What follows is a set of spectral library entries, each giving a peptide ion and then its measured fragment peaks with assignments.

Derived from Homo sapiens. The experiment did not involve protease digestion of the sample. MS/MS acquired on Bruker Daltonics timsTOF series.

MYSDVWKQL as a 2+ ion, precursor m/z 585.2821
{222.086, 11.0}; {267.111, 33.2} <a2>; {298.147, 9.8}; {315.176, 14.9} <int WK>; {366.126, 7.3} <int YSD>; {388.251, 23.2} <y3>
{402.176, 5.2}; {443.237, 12.0} <int WKQ>; {444.229, 5.4}; {488.217, 20.3} <int SDVW>; {497.170, 7.8} <b4>; {529.292, 6.4}
{541.239, 6.2}; {574.330, 33.8} <y4>; {596.237, 11.6} <b5>; {616.302, 11.6}; {651.276, 7.0}; {673.397, 18.1} <y5>
{709.350, 9.4}; {716.357, 8.0}; {726.351, 13.5}; {738.295, 9.8}; {744.364, 43.1}; {754.340, 9.5}
{771.407, 8.4} <y6-NH3>; {782.315, 13.2} <b6>; {788.425, 31.3} <y6>; {858.427, 34.8} <y7-NH3>; {875.456, 100.0} <y7>; {889.418, 9.7}
{908.417, 5.8}; {952.482, 9.0}; {1003.460, 5.5}; {1020.517, 11.1} <y8-H2O>; {1021.493, 13.6} <y8-NH3>; {1038.521, 47.7} <y8>
{1056.482, 5.3}; {1121.556, 7.0}; {1169.545, 12.1} <prec>; {1759.866, 5.4}
Reliability: almost certain, 99%

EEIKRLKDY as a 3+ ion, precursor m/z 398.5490
{320.229, 4.4}; {379.201, 3.8}; {382.233, 3.5}; {425.200, 5.4} <y3>; {442.264, 8.9}; {445.267, 4.3}
{531.758, 10.3}; {538.293, 3.9} <y4>; {623.386, 3.2}; {624.393, 3.4}; {638.353, 5.1} <b5-H2O>; {639.464, 5.8}
{659.412, 8.2}; {694.387, 4.6} <y5>; {705.428, 3.4}; {723.436, 4.5}; {749.418, 4.0}; {751.459, 4.8} <b6-H2O>
{753.420, 12.1}; {768.480, 4.2}; {772.488, 10.8}; {822.470, 12.9} <y6>; {834.500, 4.1}; {879.547, 27.3} <b7-H2O>
{892.476, 3.9}; {898.480, 6.7}; {935.576, 20.2} <y7>; {976.554, 15.2}; {994.552, 18.6} <b8-H2O>; {1000.543, 6.7}
{1007.545, 20.7}; {1012.572, 100.0} <b8>; {1015.563, 6.2}; {1028.548, 14.4}; {1030.562, 20.0}; {1046.590, 13.7} <y8-H2O>
{1051.740, 4.5}; {1064.599, 9.4} <y8>; {1125.604, 6.0}; {1175.628, 62.5}
Reliability: almost certain, 99%